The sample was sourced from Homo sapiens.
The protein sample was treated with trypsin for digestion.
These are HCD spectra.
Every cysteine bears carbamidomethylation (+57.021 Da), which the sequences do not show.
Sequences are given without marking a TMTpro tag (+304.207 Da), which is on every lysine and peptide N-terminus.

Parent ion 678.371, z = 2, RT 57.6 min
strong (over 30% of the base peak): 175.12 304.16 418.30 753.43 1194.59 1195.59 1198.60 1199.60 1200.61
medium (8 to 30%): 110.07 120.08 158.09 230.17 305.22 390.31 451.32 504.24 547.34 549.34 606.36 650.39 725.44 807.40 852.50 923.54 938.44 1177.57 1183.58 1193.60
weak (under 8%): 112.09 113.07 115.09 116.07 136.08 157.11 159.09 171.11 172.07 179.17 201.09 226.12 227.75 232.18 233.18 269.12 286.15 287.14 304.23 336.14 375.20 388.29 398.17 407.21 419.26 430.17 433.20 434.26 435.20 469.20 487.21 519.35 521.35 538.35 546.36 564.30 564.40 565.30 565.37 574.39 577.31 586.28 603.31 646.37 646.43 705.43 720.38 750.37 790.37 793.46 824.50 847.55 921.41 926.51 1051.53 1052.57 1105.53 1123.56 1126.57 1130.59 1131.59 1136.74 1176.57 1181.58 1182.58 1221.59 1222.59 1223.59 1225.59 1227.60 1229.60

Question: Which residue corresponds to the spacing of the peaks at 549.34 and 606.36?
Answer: The separation is 57.02, consistent with glycine (G) at residue mass 57.02.

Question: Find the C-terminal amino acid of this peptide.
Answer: R, that is, arginine.

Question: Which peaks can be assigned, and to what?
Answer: 112.09 (immonium R-17), 120.08 (immonium F), 157.11 (y1-18), 158.09 (y1-17), 175.12 (y1), 286.15 (y2-18), 287.14 (y2-17), 304.16 (y2), 305.22 (tag ion), 336.14 (internal-MGF), 375.20 (internal-GFVA), 390.31 (a1), 418.30 (b1), 433.20 (y3), 435.20 (internal-MGFV), 487.21 (y4-17), 504.24 (y4), 521.35 (a2), 549.34 (b2), 586.28 (y5-17), 603.31 (y5), 606.36 (b3), 725.44 (a4), 750.37 (y6), 753.43 (b4), 790.37 (y7-17), 807.40 (y7), 824.50 (a5), 852.50 (b5), 921.41 (y8-17), 923.54 (b6), 938.44 (y8), 1052.57 (b7)

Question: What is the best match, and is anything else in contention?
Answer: LMGFVAEER
Reliability: 99%

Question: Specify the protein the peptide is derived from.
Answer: Uracil-DNA glycosylase (UNG, P13051), residues 114 to 122.